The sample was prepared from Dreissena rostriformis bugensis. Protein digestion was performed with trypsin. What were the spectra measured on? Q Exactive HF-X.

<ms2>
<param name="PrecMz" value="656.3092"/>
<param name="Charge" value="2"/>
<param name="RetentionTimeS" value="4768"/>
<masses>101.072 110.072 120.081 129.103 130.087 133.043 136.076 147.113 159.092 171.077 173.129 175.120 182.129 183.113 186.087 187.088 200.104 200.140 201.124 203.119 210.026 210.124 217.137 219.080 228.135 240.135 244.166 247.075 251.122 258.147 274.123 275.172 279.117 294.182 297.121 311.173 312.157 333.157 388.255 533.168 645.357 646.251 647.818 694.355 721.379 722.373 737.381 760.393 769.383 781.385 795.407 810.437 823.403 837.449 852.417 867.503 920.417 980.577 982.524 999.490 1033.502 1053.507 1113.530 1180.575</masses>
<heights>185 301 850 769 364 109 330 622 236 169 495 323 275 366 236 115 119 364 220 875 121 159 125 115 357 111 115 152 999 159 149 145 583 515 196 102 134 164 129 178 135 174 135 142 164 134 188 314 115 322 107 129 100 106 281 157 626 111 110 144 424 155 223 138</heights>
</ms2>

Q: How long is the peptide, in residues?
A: Residues: 10.

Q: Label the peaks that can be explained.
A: y1 147.113 | y2 275.172 | y3 388.255 | y5 645.357 | y6 760.393 | y7 920.417 | y8 1033.502 | b2 279.117 | y1-H2O 129.103 | y1-NH3 130.087 | y2-NH3 258.147 | a2 251.122 | int(C[+57.0215]DEQ) 533.168 | imm Q 101.072 | imm F 120.081 | imm C(cam) 133.043

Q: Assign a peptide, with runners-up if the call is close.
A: FMIC[+57.0215]DEQLQK
Probability: 99%
Could also be: none in contention

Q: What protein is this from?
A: Upstream activation factor subunit spp27 (DPMN_167476, A0A9D4F0V5, Dreissena polymorpha), residues 231 to 240.